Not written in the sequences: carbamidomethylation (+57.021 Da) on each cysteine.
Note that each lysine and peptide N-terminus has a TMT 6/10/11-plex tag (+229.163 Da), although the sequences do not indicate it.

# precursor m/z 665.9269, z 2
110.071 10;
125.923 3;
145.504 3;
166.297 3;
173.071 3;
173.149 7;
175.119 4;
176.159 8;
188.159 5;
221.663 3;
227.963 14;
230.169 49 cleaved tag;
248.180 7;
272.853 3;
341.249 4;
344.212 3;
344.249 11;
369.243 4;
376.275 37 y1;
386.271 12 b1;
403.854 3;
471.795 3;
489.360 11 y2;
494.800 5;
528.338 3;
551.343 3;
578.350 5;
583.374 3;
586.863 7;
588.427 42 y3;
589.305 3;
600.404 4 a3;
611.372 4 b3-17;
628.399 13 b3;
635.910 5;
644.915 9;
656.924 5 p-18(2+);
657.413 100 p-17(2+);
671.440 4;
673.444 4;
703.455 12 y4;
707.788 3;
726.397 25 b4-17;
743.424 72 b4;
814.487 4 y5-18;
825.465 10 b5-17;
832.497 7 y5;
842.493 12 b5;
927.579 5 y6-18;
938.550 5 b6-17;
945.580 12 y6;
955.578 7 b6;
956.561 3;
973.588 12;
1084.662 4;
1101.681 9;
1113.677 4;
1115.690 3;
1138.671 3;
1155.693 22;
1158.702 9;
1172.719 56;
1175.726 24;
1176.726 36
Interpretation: RLEDVIK, confident, 99%
PTMs: only the fixed ones; Molecular formula: C54[13C]8H109N13[15N]2O16; Matched intensity: 57%; Protein match: Thioredoxin-2 (Trx2, Q9V429); Protein's organism: Drosophila melanogaster; Order not fixed by the main ion series: none

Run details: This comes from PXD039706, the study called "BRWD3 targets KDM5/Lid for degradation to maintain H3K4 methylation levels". Taxonomy: Drosophila melanogaster. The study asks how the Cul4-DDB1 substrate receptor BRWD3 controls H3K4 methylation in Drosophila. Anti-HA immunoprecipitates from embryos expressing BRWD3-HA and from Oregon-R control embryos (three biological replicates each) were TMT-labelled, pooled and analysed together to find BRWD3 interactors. Experimental condition: material: embryos; time: 18-24 h after egg laying; extract: anti-HA immunoprecipitation; mixed conditions: BRWD3-HA IP and Oregon-R control IP, 3 replicates each. Proteins were subjected to digestion with trypsin. For these measurements the instrument was Orbitrap Fusion and fragmentation was done by HCD.